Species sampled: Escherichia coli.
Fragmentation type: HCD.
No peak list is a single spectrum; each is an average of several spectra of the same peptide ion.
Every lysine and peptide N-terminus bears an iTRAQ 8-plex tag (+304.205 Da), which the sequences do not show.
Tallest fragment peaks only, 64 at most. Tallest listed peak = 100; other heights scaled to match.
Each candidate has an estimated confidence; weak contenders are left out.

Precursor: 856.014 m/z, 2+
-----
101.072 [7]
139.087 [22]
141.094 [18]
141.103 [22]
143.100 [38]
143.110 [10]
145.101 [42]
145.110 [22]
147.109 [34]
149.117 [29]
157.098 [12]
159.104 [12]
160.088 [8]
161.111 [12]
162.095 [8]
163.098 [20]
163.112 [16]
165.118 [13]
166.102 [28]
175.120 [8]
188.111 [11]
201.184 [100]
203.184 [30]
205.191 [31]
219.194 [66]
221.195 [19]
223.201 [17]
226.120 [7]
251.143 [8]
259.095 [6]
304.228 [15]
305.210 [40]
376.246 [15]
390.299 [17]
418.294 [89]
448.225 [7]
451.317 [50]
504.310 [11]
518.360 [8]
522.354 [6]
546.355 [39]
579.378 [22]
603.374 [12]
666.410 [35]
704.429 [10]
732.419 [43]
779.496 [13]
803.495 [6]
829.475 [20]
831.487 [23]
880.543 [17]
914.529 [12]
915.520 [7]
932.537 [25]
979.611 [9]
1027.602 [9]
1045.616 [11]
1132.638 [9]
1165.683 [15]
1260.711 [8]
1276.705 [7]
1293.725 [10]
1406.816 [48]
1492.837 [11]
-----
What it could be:
#1 LQGEVTISGAK, 0.99
Modifications: only the fixed ones
Elemental formula: C61[13C]14H131N19[15N]2O23
Theoretical neutral mass: 1710.0137 Da
Bond coverage: 10 of 10
Protein's organism: Escherichia coli
Order not shown by the fragments: none
Annotation: Q immonium at 101.07; tag ion at 305.21; a1 at 390.30; b1 at 418.29; y1 at 451.32; a2 at 518.36; y2 at 522.35; b2 at 546.36; y3 at 579.38; b3 at 603.37; y4 at 666.41; a4 at 704.43; b4 at 732.42; y5 at 779.50; a5 at 803.50; b5 at 831.49; y6 at 880.54; b6-H2O at 914.53; b6-NH3 at 915.52; b6 at 932.54; y7 at 979.61; b7-H2O at 1027.60; b7 at 1045.62; b8 at 1132.64; y9 at 1165.68; b10 at 1260.71; y10-NH3 at 1276.71; y10 at 1293.73